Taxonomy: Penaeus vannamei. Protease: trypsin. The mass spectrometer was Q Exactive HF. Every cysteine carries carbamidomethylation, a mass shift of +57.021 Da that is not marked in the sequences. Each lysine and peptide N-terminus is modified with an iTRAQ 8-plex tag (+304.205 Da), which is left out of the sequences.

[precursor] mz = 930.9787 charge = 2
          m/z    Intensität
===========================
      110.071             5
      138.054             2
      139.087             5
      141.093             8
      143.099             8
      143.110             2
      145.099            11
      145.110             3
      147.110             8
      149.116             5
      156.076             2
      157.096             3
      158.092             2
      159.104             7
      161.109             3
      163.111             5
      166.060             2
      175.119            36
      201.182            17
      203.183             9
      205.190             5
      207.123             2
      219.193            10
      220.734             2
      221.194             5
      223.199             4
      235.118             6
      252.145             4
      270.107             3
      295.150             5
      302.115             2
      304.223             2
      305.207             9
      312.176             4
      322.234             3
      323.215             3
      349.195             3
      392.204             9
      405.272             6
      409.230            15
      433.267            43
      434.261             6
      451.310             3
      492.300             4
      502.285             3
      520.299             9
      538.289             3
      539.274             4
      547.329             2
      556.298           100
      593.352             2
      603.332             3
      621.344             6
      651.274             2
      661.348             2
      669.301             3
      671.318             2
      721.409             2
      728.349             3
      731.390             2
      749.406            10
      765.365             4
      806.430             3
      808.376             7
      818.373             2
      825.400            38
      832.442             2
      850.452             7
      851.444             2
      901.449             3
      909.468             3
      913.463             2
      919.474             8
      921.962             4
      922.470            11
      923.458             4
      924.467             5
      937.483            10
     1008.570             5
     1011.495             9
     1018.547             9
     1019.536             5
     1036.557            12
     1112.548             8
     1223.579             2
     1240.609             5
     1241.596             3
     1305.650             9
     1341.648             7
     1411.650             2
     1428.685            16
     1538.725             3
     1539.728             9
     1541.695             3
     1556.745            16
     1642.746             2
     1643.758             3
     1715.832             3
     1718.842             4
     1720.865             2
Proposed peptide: QSTQTSVPGDFPHR
Confidence: 99%
Theoretical neutral mass: 1859.9433 Da
Cleavages seen: 13 of 13
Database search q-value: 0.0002
Protein match: Uncharacterized protein (C7M84_009146, A0A3R7M492)
Location: 44-57
Species: Penaeus vannamei
Residues the ladder does not order: none
Interpreted peaks:
175.12 y(1)
312.18 y(2)
409.23 y(3)
556.30 y(4)
671.32 y(5)
728.35 y(6)
825.40 y(7)
924.47 y(8)
1011.50 y(9)
1112.55 y(10)
1240.61 y(11)
1341.65 y(12)
1428.69 y(13)
433.27 b(1)
520.30 b(2)
621.34 b(3)
749.41 b(4)
850.45 b(5)
937.48 b(6)
1036.56 b(7)
1305.65 b(10)
158.09 y(1)-17
295.15 y(2)-17
392.20 y(3)-17
538.29 y(4)-18
539.27 y(4)-17
808.38 y(7)-17
1223.58 y(11)-17
1411.65 y(13)-17
502.29 b(2)-18
603.33 b(3)-18
731.39 b(4)-18
832.44 b(5)-18
919.47 b(6)-18
1018.55 b(7)-18
1019.54 b(7)-17
405.27 a(1)
492.30 a(2)
593.35 a(3)
721.41 a(4)
921.96 prec-18(2+)
922.47 prec-17(2+)
207.12 PH-28 internal
235.12 PH internal
270.11 PGD internal
110.07 H immonium